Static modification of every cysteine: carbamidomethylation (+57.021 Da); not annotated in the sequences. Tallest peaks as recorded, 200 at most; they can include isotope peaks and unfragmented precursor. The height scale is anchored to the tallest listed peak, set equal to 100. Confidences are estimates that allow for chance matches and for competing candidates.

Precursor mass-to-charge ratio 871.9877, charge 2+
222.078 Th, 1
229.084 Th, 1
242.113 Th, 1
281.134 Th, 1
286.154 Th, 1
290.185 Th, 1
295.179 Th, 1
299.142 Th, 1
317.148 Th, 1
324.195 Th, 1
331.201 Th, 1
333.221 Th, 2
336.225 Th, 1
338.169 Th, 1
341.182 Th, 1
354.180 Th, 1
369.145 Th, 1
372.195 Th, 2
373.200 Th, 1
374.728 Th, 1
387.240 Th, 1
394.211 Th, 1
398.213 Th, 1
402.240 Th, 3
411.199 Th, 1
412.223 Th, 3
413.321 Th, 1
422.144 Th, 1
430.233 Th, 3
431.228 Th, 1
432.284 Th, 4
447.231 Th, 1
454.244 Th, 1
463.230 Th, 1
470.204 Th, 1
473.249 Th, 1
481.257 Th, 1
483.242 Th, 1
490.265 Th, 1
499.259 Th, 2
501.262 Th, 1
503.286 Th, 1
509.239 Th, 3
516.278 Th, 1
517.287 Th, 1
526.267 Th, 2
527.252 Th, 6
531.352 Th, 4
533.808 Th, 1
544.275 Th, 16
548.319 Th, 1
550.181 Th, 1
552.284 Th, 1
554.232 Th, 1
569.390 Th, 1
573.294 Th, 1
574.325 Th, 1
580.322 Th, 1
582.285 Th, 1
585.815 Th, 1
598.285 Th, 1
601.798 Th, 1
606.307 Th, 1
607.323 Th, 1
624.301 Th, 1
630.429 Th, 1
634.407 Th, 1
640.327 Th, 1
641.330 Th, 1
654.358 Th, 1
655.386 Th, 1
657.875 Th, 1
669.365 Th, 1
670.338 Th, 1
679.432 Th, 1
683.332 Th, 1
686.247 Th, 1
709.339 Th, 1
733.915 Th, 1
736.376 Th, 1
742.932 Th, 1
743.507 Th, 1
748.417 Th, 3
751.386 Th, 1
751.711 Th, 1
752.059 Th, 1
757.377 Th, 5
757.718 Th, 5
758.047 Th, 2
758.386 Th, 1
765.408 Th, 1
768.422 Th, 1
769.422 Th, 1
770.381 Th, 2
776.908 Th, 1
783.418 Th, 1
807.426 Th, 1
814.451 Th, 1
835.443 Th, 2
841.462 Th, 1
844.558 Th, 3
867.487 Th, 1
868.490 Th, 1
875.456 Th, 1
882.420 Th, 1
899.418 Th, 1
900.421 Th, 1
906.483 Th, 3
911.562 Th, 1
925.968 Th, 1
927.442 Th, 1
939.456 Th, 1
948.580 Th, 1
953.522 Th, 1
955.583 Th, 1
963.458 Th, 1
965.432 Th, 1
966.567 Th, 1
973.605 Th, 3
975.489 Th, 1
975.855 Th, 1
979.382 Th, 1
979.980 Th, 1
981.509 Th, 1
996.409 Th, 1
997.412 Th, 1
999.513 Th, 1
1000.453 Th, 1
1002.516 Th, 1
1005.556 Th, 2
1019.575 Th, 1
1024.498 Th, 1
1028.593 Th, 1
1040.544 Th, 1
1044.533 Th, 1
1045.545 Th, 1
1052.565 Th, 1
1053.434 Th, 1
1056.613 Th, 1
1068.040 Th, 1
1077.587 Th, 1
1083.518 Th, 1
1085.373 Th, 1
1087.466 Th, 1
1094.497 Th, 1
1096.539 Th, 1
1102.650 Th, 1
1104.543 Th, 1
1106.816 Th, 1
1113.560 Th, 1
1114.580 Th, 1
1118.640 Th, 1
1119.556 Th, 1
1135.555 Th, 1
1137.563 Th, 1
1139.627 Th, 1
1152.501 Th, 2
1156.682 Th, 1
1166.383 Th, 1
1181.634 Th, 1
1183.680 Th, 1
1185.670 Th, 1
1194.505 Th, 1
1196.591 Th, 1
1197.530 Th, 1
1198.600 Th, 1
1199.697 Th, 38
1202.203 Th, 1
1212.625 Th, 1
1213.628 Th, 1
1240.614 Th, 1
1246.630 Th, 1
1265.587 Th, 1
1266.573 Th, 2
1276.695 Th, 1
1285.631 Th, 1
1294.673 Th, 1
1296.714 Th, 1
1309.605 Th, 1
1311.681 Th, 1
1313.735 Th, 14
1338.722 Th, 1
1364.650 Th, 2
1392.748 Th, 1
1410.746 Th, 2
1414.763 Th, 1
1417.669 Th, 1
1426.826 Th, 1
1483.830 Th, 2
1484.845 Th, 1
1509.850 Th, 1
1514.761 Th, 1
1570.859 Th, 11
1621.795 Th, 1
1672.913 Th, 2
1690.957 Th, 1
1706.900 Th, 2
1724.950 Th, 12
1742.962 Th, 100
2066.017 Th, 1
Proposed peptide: ATSGLNPEETLVVVVSK - 99%
PTMs: none; Molecular formula: C76H131N19O27; Calculated mass: 1741.9462 Da; Precursor mass error: +8.4 ppm; Share of listed intensity explained: 67%; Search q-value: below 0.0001; Measured neutral mass: 1741.961 Da; Residues the ladder does not order: A1-T2, S16-K17
Assignments: 333.221 -> y3; 432.284 -> y4; 531.352 -> y5; 630.429 -> y6; 743.507 -> y7; 844.558 -> y8; 973.605 -> y9; 1102.650 -> y10; 1199.697 -> y11; 1313.735 -> y12; 1426.826 -> y13; 1483.830 -> y14; 1570.859 -> y15; 317.148 -> b4; 430.233 -> b5; 544.275 -> b6; 770.381 -> b8; 899.418 -> b9; 1000.453 -> b10; 1113.560 -> b11; 1212.625 -> b12; 1311.681 -> b13; 1410.746 -> b14; 1509.850 -> b15; 955.583 -> y9-H2O; 1296.714 -> y12-NH3; 733.915 -> y14-NH3++; 242.113 -> b3-H2O; 299.142 -> b4-H2O; 412.223 -> b5-H2O; 526.267 -> b6-H2O; 527.252 -> b6-NH3; 624.301 -> b7-NH3; 1096.539 -> b11-NH3; 1294.673 -> b13-NH3; 1392.748 -> b14-H2O; 402.240 -> a5; 516.278 -> a6; 1742.962 -> precursor; 900.421 -> b9 isotope; 1213.628 -> b12 isotope; 1484.845 -> y14 isotope

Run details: Sample source (organism): Phytophthora nicotianae. Recorded for this sample: material: zoospore flagella membrane fraction; time: zoospore stage; medium: V8 liquid medium, then 2% water agar for 7 days, zoospores released in water; extract: membrane-enriched (Mem-PER), SDS-PAGE gel band in-gel tryptic digest. Protease: trypsin. Mass spectrometer: timsTOF Pro.